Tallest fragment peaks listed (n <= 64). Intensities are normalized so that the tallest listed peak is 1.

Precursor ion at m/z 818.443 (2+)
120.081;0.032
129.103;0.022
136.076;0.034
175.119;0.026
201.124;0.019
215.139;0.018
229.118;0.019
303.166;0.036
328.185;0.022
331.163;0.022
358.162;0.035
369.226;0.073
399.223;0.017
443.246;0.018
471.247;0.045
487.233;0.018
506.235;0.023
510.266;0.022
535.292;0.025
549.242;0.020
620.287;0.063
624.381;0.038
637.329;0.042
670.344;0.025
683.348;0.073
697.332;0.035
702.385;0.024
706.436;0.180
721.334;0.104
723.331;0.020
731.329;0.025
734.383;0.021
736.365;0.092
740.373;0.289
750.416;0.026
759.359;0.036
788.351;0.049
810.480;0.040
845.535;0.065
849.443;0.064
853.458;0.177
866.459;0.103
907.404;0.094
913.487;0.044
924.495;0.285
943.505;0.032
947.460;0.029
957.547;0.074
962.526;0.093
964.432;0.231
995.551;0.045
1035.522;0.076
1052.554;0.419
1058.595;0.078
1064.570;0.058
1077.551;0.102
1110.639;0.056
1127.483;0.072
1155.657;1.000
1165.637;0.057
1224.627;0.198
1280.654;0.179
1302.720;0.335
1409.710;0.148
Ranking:
1. LLEDIQALGPTFYR - 0.99
Formula: C76H118N18O22
Calculated mass: 1634.8668 Da
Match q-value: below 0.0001
From protein: RING-type domain-containing protein (BN1205_085345, V4Z0Z2)
Residues: 1190-1203
Neutral mass: 1634.871 Da
Peak annotations:
120.081;0.032 imm(F)
129.103;0.022 unknown
136.076;0.034 imm(Y)
175.119;0.026 y1+
201.124;0.019 unknown
215.139;0.018 unknown
229.118;0.019 unknown
303.166;0.036 unknown
328.185;0.022 unknown
331.163;0.022 unknown
358.162;0.035 int(LED)
369.226;0.073 unknown
399.223;0.017 unknown
443.246;0.018 unknown
471.247;0.045 b4+
487.233;0.018 unknown
506.235;0.023 unknown
510.266;0.022 unknown
535.292;0.025 unknown
549.242;0.020 unknown
620.287;0.063 unknown
624.381;0.038 unknown
637.329;0.042 unknown
670.344;0.025 unknown
683.348;0.073 y5+
697.332;0.035 unknown
702.385;0.024 unknown
706.436;0.180 unknown
721.334;0.104 unknown
723.331;0.020 unknown
731.329;0.025 unknown
734.383;0.021 unknown
736.365;0.092 unknown
740.373;0.289 y6+
750.416;0.026 unknown
759.359;0.036 unknown
788.351;0.049 unknown
810.480;0.040 unknown
845.535;0.065 unknown
849.443;0.064 unknown
853.458;0.177 y7+
866.459;0.103 unknown
907.404;0.094 unknown
913.487;0.044 unknown
924.495;0.285 y8+
943.505;0.032 unknown
947.460;0.029 unknown
957.547;0.074 unknown
962.526;0.093 unknown
964.432;0.231 unknown
995.551;0.045 unknown
1035.522;0.076 y9-NH3+
1052.554;0.419 y9+
1058.595;0.078 unknown
1064.570;0.058 unknown
1077.551;0.102 unknown
1110.639;0.056 unknown
1127.483;0.072 unknown
1155.657;1.000 unknown
1165.637;0.057 y10+
1224.627;0.198 unknown
1280.654;0.179 y11+
1302.720;0.335 unknown
1409.710;0.148 y12+
Probable second peptide in the scan: SSGVFPTFSVAAIPPR (2+, m/z 816.95): 331.163 -> b4+, 369.226 -> y3+, 624.381 -> y6+, 810.480 -> y8+, 957.547 -> y9+, 1058.595 -> y10+, 1155.657 -> y11+, 1302.720 -> y12+

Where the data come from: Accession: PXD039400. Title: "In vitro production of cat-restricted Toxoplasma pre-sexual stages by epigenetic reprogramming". Species listed for the study: Homo sapiens and Toxoplasma gondii RH. Experimental condition: strain: RH AP2XII-1 mAID / AP2XI-2 mAID; material: infected human foreskin fibroblast cells; genotype: AP2XII-1 and AP2XI-2 conditional double knockdown (auxin-inducible degron); treatment: indole-3-acetic acid (AP2 depletion); time: 48 h; medium: DMEM with 10% fetal bovine serum. For digestion, trypsin was used. The measurements were made on Q Exactive HF.